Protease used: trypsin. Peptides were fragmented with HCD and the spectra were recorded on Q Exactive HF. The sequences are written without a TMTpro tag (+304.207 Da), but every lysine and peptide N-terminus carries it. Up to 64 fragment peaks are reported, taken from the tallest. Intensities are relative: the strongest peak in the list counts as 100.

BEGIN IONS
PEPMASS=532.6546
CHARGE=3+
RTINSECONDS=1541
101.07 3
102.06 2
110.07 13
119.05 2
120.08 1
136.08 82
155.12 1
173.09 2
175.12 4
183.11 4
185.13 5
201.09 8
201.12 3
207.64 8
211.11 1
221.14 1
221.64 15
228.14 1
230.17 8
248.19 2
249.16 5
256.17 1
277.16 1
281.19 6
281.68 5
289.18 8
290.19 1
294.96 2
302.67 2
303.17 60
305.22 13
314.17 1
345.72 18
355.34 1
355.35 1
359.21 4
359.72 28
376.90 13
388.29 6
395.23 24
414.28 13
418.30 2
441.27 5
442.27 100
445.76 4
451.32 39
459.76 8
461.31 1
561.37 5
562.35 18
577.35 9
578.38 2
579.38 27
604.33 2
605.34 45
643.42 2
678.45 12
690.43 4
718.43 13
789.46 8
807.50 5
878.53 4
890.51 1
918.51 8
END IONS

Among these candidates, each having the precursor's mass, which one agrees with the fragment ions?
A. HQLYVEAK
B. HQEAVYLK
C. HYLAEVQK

C
Number of matched b and y ions: 3 for A, 3 for B and 16 for C.

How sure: very strong, 99%
Peak assignments: immonium Q (101.07); immonium E (102.06); immonium H (110.07); immonium Y (136.08); internal-AE-CO (173.09); internal-LA (185.13); internal-AE (201.09); b1++ (221.64); internal-VQ (228.14); internal-YL-CO (249.16); internal-YL (277.16); y2-NH3++ (281.68); y2++ (290.19); b2++ (303.17); whole tag (305.22); internal-LAE (314.17); b3++ (359.72); b4++ (395.23); a1 (414.28); b1 (442.27); y1 (451.32); b5++ (459.76); y2-H2O (561.37); y2-NH3 (562.35); a2 (577.35); y2 (579.38); b2 (605.34); y3 (678.45); a3 (690.43); b3 (718.43); b4 (789.46); y4 (807.50); y5 (878.53); a5 (890.51); b5 (918.51)